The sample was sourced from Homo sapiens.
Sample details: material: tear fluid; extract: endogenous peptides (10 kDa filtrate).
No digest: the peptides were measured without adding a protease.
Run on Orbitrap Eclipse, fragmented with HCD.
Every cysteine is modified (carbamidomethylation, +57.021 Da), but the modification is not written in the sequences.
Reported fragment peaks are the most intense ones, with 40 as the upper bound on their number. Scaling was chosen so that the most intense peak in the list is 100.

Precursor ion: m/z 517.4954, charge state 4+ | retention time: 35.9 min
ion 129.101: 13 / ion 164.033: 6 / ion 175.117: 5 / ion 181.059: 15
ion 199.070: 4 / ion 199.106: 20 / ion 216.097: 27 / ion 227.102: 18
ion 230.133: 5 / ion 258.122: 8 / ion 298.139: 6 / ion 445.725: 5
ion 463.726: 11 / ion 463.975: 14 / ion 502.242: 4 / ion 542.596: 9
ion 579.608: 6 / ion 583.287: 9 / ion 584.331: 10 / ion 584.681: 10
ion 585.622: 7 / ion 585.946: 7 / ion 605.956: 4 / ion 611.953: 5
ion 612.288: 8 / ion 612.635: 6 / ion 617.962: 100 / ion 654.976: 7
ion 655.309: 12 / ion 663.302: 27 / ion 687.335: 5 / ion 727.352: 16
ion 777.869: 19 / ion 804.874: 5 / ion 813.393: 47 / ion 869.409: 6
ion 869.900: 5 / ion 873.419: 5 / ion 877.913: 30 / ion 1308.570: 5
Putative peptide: SQPEATKCFQWQRNMR
Confidence in the match: 99%
Competing matches: none
Mods: only the fixed ones
Theoretical neutral mass: 2065.9574 Da
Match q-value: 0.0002
Protein: Lactotransferrin (LTF, P02788)
Location: 31-46
Measured neutral mass: 2065.952 Da
Interpreted peaks: 175.12: y1, 445.73: y6(2+), 583.29: y8(2+), 663.30: y9(2+), 727.35: y10(2+), 777.87: y11(2+), 813.39: y12(2+), 542.60: y12(3+), 877.91: y13(2+), 617.96: y14(3+), 463.73: y14(4+), 216.10: b2, 687.34: y5-NH3, 873.42: y6-NH3, 1308.57: y9-NH3, 804.87: y12-NH3(2+), 869.41: y13-NH3(2+), 199.07: b2-NH3, 199.11: internal PE-CO, 227.10: internal PE, 298.14: internal PEA, 463.98: y14(4+) iso1